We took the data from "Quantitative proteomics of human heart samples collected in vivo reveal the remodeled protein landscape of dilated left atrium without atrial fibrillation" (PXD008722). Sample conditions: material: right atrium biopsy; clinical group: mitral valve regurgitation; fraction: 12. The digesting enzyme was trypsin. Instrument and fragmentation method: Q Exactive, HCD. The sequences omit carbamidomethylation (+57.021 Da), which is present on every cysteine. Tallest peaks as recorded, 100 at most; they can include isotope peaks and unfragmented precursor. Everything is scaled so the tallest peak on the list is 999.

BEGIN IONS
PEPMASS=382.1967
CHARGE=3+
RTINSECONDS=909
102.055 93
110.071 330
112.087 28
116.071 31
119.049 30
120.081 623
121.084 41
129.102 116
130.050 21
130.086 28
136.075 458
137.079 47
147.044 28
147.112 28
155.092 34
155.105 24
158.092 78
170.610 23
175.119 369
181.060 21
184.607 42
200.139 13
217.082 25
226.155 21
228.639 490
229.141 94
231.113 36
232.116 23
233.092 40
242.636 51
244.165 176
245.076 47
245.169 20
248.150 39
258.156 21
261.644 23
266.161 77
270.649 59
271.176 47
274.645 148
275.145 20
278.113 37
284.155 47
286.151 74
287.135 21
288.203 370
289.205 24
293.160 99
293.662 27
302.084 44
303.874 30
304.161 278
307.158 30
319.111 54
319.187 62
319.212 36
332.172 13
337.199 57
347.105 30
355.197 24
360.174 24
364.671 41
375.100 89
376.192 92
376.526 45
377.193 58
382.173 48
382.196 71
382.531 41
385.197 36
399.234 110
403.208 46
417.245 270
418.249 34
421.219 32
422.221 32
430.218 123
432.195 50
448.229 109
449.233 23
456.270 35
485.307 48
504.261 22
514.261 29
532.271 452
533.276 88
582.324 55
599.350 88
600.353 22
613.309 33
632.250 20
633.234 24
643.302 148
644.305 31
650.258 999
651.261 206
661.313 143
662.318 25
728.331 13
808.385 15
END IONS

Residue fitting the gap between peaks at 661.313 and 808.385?
The separation is 147.072, consistent with phenylalanine (F) at residue mass 147.068.

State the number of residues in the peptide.
Peptide length = 9 residues.

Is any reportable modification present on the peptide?
No, there is none to report.

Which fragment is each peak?
175.119 y1, 288.203 y2, 417.245 y3, 532.271 y4, 661.313 y5, 808.385 y6, 504.261 y8^2+, 266.161 b2, 337.199 b3, 242.636 b4^2+, 613.309 b5, 307.158 b5^2+, 728.331 b6, 364.671 b6^2+, 158.092 y1-NH3, 271.176 y2-NH3, 399.234 y3-H2O, 514.261 y4-H2O, 643.302 y5-H2O, 248.150 b2-H2O, 319.187 b3-H2O, 376.192 precursor-H2O^3+, 382.196 precursor^3+, 200.139 int(KA), 217.082 int(ED-CO), 245.076 int(ED), 102.055 Imm-E, 110.071 Imm-H, 112.087 Imm-R-NH3, 120.081 Imm-F, 121.084 Imm-F iso1, 289.205 y2 iso1, 376.526 precursor-H2O^3+ iso1, 382.531 precursor^3+ iso1, 418.249 y3 iso1, 533.276 y4 iso1, 644.305 y5-H2O iso1, 662.318 y5 iso1

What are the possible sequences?
HKAFEDELR
Probability: 99%

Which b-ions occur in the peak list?
b2, b3, b4, b5 and b6.

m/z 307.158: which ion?
At m/z 307.158: b5^2+, corresponding to the first 5 residues (HKAFE), charge 2+.

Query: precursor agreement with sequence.
A theoretical m/z of 382.1964 puts the error at +0.9 ppm.

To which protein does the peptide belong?
Spectrin beta chain, erythrocytic (SPTB, P11277), residues 679 to 687.